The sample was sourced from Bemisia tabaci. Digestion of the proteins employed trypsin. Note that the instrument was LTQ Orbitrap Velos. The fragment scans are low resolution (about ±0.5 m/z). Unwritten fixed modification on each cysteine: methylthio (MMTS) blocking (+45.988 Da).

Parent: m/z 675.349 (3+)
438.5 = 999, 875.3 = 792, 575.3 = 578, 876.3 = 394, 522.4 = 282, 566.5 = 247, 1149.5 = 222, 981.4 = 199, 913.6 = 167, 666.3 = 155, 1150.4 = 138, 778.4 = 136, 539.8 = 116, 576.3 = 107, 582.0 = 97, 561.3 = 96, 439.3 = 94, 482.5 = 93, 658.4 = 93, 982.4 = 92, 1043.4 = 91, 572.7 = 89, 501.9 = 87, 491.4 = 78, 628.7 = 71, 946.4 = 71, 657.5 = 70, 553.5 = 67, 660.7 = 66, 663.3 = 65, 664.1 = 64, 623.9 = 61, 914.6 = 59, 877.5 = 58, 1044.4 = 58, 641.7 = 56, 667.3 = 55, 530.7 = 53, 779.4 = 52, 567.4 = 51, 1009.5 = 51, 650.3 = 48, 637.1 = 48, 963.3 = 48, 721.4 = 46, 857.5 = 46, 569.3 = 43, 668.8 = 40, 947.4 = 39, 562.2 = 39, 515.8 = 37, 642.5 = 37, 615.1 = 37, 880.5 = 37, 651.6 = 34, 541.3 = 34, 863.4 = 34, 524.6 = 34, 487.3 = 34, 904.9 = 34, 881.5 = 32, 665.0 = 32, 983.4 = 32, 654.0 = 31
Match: TPIEKPVDTPAPGAYNPEK
Confidence in the match: 99%
Elemental formula: C91H142N22O30 | Explained intensity: 67% | Cleavages seen: 9 of 18 | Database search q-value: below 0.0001 | Source protein: Outer dense fiber protein 3 (BEMITA_LOCUS11896, A0A9P0ALU8) | Neutral mass: 2023.025 Da | Stretches of unproven order: T1-P2, I3-K5, V7-D8, G13-A14, Y15-K19
Identified fragments: 650.3 is y5+, 778.4 is y7+, 875.3 is y8+, 438.5 is y8++, 946.4 is y9+, 1043.4 is y10+, 522.4 is y10++, 572.7 is y11++, 913.6 is y17++, 569.3 is b5+, 666.3 is b6+, 880.5 is b8+, 981.4 is b9+, 539.8 is b10++, 1149.5 is b11+, 575.3 is b11++, 623.9 is b12++, 863.4 is b8-NH3+, 667.3 is b6+ 13C, 779.4 is y7+ 13C, 876.3 is y8+ 13C, 947.4 is y9+ 13C, 982.4 is b9+ 13C, 1044.4 is y10+ 13C, 1150.4 is b11+ 13C